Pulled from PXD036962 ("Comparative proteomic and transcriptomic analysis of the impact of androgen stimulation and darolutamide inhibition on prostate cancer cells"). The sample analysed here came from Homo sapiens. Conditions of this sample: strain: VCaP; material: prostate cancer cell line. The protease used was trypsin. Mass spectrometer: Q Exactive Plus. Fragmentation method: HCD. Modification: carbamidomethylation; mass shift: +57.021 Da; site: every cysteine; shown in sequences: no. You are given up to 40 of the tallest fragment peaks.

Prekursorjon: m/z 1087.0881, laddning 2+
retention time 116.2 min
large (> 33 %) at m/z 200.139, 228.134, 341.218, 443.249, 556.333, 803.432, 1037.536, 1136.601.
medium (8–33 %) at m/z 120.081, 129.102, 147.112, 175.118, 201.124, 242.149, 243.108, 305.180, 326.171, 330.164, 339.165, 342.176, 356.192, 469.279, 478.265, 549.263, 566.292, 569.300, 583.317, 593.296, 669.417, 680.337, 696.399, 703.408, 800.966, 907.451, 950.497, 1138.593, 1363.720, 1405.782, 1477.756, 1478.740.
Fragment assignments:
120.081,immonium F
129.102,y1-18
147.112,y1
200.139,a2
201.124,int(SL)
228.134,b2
242.149,int(IQ)
243.108,int(QN)
326.171,int(PLD)
341.218,b3
342.176,int(NLN)
356.192,int(IQN)
469.279,b4
478.265,y4
566.292,b5-17
583.317,b5
593.296,y5
696.399,b6
803.432,y7
907.451,b8-17
950.497,y8
1037.536,y9
1136.601,y10
1363.720,y12
1477.756,y13
Top candidate: NLIQNLNNIVSFPLDSLMK
Match confidence: 99%
Not ruled out: none close
Mods: none | Elemental formula: C97H161N25O29S | Monoisotopic mass: 2172.1613 Da | Precursor error: +0.2 ppm | Explained intensity: 68% | Bonds covered: 13 of 18 | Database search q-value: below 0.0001 | From protein: Arf-GAP with SH3 domain, ANK repeat and PH domain-containing protein 3 (ASAP3, Q8TDY4) | Species: Homo sapiens | Measured neutral mass: 2172.162 Da